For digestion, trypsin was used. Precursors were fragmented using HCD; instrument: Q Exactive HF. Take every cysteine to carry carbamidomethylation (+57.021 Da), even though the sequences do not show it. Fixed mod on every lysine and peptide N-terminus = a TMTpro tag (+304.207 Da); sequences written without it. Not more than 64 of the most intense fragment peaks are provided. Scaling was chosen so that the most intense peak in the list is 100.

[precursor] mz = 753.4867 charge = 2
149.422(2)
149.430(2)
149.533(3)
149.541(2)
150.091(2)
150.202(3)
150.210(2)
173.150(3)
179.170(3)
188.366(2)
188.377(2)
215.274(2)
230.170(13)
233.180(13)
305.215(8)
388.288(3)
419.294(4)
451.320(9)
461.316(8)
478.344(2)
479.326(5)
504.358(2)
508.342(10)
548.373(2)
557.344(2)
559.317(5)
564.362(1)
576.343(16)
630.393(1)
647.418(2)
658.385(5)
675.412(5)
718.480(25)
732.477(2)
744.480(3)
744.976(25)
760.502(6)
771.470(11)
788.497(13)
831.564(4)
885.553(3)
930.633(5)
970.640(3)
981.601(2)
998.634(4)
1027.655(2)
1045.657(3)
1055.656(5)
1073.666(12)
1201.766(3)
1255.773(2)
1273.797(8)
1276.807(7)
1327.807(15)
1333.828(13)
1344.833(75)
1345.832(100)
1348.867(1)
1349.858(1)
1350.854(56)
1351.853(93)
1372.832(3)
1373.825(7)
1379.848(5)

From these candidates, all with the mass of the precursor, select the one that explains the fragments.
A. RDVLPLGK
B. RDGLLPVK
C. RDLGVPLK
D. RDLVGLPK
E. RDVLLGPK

A; RDVLPLGK. For the b and y ions, the match counts are 13 for A, 6 for B, 6 for C, 9 for D and 11 for E.

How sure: 0.99
Identified fragments:
- y4+, 718.480
- parent-NH3++, 744.976
- b2+, 576.343
- b4+, 788.497
- b4-NH3+, 771.470
- y2+, 508.342
- y1+, 451.320
- b1+, 461.316
- intact tag, 305.215
- a4+, 760.502
- y6+, 930.633
- b3-NH3+, 658.385
- b7+, 1055.656
- b3+, 675.412
- b2-NH3+, 559.317
- y5+, 831.564
- b6+, 998.634
- a6+, 970.640
- parent-H2O++, 744.480
- y7+, 1045.657
- b5+, 885.553
- y7-H2O+, 1027.655
- b6-NH3+, 981.601
- a3+, 647.418